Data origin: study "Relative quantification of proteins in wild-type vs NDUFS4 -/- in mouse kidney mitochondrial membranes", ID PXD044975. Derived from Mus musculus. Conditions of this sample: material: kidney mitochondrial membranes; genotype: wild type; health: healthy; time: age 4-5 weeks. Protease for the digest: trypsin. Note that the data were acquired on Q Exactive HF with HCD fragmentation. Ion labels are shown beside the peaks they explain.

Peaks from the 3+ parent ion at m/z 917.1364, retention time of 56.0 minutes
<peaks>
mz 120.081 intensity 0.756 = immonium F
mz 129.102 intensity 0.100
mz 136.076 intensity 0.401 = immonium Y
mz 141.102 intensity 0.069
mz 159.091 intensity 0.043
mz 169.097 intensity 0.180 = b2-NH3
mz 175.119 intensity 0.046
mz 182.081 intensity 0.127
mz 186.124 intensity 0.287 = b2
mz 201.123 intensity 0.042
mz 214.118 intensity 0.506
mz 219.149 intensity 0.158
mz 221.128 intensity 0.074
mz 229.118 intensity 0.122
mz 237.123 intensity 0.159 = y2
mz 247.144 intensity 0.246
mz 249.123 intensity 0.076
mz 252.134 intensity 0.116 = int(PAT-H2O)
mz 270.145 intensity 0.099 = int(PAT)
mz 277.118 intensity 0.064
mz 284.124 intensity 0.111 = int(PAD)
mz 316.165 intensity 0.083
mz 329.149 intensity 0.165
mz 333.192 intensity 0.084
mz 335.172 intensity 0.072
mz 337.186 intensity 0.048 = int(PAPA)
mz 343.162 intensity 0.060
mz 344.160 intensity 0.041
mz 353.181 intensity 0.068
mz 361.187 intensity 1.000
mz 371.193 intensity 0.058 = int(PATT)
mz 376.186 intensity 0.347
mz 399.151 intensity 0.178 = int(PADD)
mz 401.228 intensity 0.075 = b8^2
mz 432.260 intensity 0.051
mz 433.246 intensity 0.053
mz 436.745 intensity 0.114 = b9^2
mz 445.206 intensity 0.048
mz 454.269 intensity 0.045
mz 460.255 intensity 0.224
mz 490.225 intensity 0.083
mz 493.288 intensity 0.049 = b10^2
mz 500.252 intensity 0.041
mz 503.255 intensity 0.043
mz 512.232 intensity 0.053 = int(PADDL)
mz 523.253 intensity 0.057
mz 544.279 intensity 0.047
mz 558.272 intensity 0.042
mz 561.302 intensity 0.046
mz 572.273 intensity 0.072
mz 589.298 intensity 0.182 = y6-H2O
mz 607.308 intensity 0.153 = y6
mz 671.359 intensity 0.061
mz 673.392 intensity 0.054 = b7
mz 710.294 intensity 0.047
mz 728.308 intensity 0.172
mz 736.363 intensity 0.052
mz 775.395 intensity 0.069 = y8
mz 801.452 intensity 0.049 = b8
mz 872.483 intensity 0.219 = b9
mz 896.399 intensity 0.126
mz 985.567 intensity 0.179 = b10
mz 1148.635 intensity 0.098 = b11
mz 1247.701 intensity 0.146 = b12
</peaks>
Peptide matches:
#1 KGSITSVQAIYVPADDLTDPAPATTFA, highly likely
Modified residues: none
Monoisotopic mass: 2748.3858 Da
Matched intensity: 44%
Bonds covered: 10 of 26
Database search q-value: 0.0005
Protein: ATP synthase F(1) complex catalytic subunit beta, mitochondrial (Atp5f1b, P56480)
Neutral mass: 2748.387 Da